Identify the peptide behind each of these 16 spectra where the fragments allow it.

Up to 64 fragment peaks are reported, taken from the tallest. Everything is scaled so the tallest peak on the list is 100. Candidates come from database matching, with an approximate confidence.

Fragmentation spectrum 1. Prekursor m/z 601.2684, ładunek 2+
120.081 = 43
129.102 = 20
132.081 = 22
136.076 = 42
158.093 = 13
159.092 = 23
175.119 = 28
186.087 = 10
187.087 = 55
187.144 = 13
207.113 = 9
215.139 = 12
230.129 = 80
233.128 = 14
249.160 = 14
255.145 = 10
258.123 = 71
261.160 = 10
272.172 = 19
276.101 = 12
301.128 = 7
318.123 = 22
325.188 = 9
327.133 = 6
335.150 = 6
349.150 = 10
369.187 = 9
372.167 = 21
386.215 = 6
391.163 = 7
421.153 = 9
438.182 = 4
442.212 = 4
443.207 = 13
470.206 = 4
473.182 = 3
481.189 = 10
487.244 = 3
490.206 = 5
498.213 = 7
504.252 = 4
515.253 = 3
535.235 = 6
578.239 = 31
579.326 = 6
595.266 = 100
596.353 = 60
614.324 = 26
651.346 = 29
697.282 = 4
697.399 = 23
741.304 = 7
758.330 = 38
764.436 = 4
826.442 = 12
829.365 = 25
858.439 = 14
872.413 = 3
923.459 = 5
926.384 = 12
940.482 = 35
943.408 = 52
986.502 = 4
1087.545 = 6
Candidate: unknown

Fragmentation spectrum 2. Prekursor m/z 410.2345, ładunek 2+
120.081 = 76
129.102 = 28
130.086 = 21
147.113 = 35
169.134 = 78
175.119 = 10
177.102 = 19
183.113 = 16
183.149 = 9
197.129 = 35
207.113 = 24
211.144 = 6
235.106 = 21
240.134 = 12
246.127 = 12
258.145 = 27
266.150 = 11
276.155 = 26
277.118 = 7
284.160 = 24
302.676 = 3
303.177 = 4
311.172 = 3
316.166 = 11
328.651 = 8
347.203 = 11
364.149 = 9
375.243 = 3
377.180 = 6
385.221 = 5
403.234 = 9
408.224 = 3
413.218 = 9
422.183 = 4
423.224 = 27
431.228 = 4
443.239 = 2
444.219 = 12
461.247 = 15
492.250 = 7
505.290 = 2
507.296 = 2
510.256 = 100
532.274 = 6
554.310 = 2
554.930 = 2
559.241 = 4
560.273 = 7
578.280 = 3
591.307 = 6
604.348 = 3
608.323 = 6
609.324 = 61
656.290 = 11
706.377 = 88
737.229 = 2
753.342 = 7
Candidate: unassigned

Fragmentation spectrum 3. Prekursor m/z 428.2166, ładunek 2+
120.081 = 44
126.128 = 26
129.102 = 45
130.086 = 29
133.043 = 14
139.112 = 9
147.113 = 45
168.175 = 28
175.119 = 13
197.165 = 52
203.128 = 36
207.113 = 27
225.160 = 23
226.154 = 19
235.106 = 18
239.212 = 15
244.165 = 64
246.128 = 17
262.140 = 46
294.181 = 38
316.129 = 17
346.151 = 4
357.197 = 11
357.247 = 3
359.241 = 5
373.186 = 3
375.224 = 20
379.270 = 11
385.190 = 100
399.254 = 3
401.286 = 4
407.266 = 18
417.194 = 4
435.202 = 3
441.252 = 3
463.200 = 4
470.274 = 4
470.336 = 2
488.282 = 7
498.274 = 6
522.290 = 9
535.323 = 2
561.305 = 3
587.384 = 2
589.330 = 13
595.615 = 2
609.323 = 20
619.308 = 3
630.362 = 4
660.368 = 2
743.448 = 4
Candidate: unassigned

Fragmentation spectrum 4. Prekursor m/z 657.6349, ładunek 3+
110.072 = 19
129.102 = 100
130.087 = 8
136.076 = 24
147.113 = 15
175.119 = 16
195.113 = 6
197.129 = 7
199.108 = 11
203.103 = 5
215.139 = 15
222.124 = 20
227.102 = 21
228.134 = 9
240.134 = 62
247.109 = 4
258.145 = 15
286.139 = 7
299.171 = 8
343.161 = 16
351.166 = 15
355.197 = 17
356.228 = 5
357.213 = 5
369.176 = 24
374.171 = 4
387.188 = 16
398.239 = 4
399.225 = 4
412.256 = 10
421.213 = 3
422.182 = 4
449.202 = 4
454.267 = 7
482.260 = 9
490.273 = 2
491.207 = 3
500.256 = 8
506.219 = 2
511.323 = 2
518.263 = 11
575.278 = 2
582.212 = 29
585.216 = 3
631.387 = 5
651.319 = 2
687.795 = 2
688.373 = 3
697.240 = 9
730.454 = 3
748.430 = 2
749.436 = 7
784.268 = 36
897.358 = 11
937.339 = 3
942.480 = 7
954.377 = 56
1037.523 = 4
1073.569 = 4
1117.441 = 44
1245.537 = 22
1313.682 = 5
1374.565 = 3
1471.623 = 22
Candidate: no peptide assigned

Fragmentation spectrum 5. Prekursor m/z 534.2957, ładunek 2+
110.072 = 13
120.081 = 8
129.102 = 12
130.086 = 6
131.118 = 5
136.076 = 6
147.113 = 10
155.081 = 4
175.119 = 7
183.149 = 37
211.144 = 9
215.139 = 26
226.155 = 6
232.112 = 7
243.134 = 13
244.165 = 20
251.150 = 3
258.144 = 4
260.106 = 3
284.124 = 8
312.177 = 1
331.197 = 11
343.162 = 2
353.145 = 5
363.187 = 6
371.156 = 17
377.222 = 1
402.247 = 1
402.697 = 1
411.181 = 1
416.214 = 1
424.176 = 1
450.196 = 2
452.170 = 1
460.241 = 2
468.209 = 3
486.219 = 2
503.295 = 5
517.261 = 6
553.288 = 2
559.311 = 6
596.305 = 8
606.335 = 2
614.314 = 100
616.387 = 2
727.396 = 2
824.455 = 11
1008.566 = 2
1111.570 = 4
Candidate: IEPIPGESPK picked at isotope +1
Est. probability: 90%
Molecular formula: C48H79N11O16
Identified fragments: y1-H2O (129.102), y1-NH3 (130.086), y1 (147.113), PG internal (155.081), PI-CO internal (183.149), PI internal (211.144), a2 (215.139), y2-H2O (226.155), b2 (243.134), y2 (244.165), PGE internal (284.124), y3 (331.197), PGES internal (371.156), y4 (460.241), PGESP internal (468.209), y5 (517.261), y6-H2O (596.305), y6 (614.314), y7 (727.396), y8 (824.455)

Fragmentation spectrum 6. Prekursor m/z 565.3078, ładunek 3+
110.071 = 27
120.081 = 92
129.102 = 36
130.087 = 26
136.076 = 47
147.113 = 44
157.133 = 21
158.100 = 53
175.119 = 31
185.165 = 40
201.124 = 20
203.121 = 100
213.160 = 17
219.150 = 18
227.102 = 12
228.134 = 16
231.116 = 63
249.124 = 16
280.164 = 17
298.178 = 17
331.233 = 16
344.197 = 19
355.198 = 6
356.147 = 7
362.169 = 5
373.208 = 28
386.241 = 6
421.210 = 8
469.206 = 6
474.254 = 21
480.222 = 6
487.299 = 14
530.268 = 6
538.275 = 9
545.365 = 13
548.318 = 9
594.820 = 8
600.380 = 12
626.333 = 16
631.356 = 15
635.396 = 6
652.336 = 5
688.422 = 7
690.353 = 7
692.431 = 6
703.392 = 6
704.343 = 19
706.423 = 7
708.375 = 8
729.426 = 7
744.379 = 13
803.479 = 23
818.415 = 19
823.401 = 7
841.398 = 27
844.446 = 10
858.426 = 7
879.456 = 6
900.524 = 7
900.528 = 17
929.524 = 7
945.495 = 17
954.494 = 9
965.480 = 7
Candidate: no reliable match

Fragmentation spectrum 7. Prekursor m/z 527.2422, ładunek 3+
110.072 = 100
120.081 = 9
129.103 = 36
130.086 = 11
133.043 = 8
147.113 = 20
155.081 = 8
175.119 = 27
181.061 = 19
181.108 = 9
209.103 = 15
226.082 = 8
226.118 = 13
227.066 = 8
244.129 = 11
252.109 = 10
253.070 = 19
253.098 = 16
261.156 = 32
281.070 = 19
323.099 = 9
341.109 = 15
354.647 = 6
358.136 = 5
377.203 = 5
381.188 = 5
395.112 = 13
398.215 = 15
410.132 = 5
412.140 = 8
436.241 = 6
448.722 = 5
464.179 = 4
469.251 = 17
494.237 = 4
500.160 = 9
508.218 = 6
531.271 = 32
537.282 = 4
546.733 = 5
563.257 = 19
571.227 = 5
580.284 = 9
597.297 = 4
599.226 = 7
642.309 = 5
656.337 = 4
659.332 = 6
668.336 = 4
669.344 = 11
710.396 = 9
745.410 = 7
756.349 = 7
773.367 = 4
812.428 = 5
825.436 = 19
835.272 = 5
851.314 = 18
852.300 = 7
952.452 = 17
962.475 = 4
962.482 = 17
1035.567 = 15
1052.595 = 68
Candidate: no confident match

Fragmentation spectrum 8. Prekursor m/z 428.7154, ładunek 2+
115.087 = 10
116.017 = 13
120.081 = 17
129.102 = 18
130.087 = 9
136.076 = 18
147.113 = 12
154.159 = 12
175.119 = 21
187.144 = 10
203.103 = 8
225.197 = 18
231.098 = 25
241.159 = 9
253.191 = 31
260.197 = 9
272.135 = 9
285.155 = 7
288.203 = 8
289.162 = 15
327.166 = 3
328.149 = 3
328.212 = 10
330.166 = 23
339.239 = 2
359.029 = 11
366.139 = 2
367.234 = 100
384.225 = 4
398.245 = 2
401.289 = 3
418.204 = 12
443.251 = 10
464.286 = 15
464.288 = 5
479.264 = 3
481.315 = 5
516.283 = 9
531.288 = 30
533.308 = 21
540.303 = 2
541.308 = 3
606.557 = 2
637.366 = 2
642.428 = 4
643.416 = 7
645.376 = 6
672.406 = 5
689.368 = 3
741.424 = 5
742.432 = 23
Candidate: not identified

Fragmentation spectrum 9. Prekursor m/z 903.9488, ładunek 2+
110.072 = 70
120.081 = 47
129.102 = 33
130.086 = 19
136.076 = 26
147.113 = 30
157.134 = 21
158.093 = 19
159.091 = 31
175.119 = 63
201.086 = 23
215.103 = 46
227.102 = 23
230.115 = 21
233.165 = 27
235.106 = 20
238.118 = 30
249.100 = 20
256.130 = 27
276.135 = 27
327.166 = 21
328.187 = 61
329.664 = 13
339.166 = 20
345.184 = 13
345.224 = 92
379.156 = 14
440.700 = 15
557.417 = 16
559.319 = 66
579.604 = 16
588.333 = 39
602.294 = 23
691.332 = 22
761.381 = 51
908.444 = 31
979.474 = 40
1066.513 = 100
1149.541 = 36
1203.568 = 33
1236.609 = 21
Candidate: not identified

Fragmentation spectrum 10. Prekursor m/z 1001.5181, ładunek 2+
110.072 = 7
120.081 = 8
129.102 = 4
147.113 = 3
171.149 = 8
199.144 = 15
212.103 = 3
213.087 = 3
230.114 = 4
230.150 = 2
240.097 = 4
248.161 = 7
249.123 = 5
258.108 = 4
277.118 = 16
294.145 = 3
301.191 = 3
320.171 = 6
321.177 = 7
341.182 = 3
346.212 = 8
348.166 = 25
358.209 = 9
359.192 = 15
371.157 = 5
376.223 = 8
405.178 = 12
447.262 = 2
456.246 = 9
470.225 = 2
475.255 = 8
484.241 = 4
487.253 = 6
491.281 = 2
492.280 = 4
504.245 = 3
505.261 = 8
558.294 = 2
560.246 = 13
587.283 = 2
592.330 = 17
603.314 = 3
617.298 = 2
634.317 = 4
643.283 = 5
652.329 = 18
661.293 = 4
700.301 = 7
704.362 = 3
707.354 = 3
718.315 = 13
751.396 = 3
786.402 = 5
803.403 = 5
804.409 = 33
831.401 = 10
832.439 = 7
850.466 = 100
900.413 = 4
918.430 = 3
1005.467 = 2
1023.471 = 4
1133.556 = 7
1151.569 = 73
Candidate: no reliable match

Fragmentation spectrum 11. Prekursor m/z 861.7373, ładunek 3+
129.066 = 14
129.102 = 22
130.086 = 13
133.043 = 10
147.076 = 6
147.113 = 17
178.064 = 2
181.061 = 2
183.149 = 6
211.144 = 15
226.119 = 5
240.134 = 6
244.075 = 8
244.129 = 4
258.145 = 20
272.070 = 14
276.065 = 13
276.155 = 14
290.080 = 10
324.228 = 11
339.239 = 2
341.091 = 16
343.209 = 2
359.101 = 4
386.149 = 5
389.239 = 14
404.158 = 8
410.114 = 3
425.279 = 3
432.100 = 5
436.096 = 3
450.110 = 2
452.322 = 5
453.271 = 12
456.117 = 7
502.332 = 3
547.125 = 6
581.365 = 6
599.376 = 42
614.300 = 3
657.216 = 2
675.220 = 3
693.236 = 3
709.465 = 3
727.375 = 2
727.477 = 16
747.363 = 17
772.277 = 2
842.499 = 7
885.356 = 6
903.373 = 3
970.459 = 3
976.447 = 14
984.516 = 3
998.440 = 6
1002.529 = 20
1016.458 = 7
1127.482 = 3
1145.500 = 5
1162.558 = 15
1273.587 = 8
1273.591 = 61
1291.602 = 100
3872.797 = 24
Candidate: not identified

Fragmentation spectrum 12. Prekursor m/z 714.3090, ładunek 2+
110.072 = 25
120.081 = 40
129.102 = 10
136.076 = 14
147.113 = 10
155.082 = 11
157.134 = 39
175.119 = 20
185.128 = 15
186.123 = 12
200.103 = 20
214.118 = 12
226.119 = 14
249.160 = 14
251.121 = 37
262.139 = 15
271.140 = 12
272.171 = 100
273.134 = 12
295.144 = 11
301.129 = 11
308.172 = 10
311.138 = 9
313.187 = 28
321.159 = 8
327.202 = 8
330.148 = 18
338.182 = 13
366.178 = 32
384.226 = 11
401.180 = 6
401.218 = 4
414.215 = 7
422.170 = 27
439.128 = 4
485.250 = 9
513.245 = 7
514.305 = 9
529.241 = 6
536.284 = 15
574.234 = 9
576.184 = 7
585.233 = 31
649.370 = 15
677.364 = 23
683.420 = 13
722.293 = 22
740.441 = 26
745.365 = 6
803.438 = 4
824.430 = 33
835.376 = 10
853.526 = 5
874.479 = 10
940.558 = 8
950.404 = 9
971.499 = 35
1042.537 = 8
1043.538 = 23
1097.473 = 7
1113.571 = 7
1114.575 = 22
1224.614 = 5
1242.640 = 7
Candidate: no confident match

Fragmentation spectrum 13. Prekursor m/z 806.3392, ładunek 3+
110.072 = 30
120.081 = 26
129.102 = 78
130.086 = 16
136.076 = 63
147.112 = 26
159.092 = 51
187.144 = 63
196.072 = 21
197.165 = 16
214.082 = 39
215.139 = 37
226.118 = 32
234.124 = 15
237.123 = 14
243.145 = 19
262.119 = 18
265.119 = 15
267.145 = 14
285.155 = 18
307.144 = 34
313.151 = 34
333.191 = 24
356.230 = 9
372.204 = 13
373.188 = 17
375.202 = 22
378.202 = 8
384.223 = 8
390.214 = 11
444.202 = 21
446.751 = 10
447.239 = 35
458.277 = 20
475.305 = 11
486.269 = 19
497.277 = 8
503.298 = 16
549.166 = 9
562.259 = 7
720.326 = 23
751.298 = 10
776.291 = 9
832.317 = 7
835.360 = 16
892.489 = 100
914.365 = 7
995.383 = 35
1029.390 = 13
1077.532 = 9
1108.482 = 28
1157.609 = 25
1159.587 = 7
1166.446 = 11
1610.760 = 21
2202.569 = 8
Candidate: GSSVVAYEGQSWHDYC[Carbamidomethyl]FHC[Carbamidomethyl]K
Est. probability: 90%
Molecular formula: C106H145N29O33S2
Identified fragments: imm(H) (110.072), imm(F) (120.081), y1-H2O (129.102), y1-NH3 (130.086), imm(Y) (136.076), y1 (147.112), imm(W) (159.092), b3-H2O (214.082), y2 (307.144), b4-H2O (313.151), y3 (444.202), y5 (751.298), y6 (914.365), y7 (1029.390), y8 (1166.446)

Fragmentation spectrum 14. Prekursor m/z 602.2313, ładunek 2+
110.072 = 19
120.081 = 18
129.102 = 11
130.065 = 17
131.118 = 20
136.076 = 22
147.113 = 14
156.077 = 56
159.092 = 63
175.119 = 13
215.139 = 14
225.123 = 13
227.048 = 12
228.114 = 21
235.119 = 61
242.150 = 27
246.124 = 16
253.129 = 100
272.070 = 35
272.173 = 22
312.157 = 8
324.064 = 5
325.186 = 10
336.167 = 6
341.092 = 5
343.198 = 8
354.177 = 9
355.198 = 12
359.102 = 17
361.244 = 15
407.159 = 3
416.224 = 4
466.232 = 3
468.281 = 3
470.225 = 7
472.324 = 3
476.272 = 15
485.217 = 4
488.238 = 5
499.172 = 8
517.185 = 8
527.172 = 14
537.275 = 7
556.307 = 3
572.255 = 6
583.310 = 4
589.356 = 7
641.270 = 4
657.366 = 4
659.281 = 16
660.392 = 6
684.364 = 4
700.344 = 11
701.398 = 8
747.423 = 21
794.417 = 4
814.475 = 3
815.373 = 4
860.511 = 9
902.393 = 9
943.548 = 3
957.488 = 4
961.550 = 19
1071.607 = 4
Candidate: no peptide assigned

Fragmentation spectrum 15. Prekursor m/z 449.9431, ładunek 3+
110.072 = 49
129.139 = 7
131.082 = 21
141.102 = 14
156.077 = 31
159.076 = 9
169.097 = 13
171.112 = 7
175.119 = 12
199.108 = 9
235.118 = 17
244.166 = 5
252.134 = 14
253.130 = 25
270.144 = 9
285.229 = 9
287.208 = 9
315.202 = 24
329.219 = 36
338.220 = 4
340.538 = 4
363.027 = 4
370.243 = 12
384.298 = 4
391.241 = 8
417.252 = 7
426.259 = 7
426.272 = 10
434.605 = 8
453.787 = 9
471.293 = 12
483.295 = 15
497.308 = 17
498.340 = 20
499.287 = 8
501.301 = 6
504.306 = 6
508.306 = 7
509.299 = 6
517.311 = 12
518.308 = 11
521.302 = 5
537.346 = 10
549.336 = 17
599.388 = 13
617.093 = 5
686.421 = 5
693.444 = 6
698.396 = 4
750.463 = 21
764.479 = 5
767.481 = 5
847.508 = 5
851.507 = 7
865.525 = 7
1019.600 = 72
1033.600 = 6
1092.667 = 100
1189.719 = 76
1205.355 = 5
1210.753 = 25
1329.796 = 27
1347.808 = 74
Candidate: none found

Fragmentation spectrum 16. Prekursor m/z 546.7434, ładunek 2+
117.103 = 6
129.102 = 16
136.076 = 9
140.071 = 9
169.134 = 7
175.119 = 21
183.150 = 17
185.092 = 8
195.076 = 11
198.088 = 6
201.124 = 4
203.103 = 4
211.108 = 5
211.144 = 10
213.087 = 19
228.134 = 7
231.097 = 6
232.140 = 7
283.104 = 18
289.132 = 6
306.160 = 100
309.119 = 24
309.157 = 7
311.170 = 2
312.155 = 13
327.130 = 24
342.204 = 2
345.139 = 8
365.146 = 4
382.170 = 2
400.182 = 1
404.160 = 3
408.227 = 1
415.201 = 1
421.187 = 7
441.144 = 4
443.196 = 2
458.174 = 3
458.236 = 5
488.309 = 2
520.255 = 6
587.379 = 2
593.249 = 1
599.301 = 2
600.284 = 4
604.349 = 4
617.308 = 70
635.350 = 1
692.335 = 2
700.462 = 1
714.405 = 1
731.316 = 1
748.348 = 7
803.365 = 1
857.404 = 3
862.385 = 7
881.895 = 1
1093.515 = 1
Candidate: no confident match

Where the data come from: The material is from Mus musculus. The sample: material: small intestine-derived extracellular vesicles; treatment: high-fat diet; extract: ultracentrifugation and sucrose cushion EV pellet. The proteins underwent trypsin digestion. Instrument for these spectra: Q Exactive HF.